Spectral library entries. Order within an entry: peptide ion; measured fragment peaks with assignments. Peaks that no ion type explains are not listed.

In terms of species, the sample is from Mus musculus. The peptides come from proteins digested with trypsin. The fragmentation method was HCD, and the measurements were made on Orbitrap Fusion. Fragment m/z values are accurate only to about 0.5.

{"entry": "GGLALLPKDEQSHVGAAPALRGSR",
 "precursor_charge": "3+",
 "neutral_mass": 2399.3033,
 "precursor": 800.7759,
 "x": [175.13, 228.10, 244.13, 299.17, 384.25, 412.20, 413.05, 497.38, 525.30, 526.45, 626.07, 659.30, 756.37, 768.29, 794.82, 890.16, 938.59, 995.07, 1051.62],
 "abundance": [39, 71, 37, 130, 88, 194, 33, 113, 70, 27, 80, 39, 79, 171, 137, 58, 999, 266, 148],
 "ion": ["y(1)", "b(3)", "y(2)-H2O", "b(4)", "a(5)", "b(5)", "b(5) iso1", "a(6)", "b(6)", "b(6) iso1", "y(18)(3+)", "y(6)", "y(7)", "y(15)(2+)", "parent-H2O(3+)", "y(17)(2+)", "y(18)(2+)", "y(19)(2+)", "y(20)(2+)"]}
Probability: 99%

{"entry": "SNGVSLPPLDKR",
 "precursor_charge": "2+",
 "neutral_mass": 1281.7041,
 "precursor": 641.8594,
 "x": [157.08, 175.09, 202.10, 259.08, 303.17, 341.13, 358.15, 513.21, 541.45, 725.42, 726.38, 838.51, 908.53, 925.43, 926.44, 1081.60],
 "abundance": [118, 204, 130, 250, 264, 99, 153, 157, 142, 999, 399, 171, 102, 529, 255, 104],
 "ion": ["y(1)-H2O", "y(1)", "b(2)", "b(3)", "y(2)", "b(4)-NH3", "b(4)", "y(4)-H2O or y(9)(2+)", "y(10)(2+)", "y(6)", "y(6) iso1", "y(7)", "y(8)-NH3", "y(8)", "y(8) iso1", "y(10)"]}
Probability: 99%